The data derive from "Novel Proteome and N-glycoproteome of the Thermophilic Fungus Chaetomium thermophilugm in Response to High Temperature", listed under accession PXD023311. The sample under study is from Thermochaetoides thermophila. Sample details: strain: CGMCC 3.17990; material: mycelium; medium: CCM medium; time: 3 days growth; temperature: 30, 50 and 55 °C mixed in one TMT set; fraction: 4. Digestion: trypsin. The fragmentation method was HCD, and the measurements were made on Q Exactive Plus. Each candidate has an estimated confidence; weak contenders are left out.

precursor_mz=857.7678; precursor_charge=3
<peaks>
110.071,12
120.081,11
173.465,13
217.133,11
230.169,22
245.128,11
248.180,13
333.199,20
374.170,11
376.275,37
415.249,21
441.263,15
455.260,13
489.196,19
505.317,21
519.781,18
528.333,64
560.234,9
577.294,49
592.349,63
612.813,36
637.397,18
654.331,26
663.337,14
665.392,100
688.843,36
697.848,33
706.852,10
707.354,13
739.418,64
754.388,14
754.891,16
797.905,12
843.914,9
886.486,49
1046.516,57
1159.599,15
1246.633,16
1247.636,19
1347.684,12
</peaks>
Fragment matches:
m/z 376.275: y1
m/z 505.317: y2
m/z 592.349: y3
m/z 739.418: y4
m/z 886.486: y5
m/z 1046.516: y6
m/z 1159.599: y7
m/z 1246.633: y8
m/z 1347.684: y9
m/z 415.249: b2
m/z 528.333: b3
m/z 665.392: b4
m/z 333.199: b4++
m/z 455.260: b6++
m/z 519.781: b7++
m/z 577.294: b8++
m/z 612.813: b9++
m/z 663.337: b10++
m/z 706.852: b11++
m/z 654.331: b10-H2O++
m/z 697.848: b11-H2O++
m/z 754.388: b12-H2O++
m/z 637.397: a4
m/z 217.133: internal PF-CO
m/z 245.128: internal PF
m/z 374.170: internal PFE
m/z 489.196: internal PFED
m/z 560.234: internal PFEDA
m/z 110.071: imm H
m/z 120.081: imm F
m/z 230.169: tag ion
m/z 707.354: b11++ 13C
m/z 754.891: b12-H2O++ 13C
m/z 1247.636: y8 13C
Sequence: [TMT6plex]-NAIHPFEDATSLC[Carbamidomethyl]FFSEK[TMT6plex] - 0.99
Modified residues: a TMT 6/10/11-plex tag on the N-terminus, carbamidomethylation on C13 and a TMT 6/10/11-plex tag on K18 | Molecular formula: C111[13C]8H177N25[15N]2O34S | Theoretical neutral mass: 2570.2881 Da | Precursor mass error: -2.5 ppm | Bond coverage: 15 of 17 | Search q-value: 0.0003 | Source protein: Ribosome production factor 2 homolog (HT_0061110, G0SF80) | Location: 64-81 | Protein's organism: Chaetomium thermophilum | Observed mass: 2570.282 Da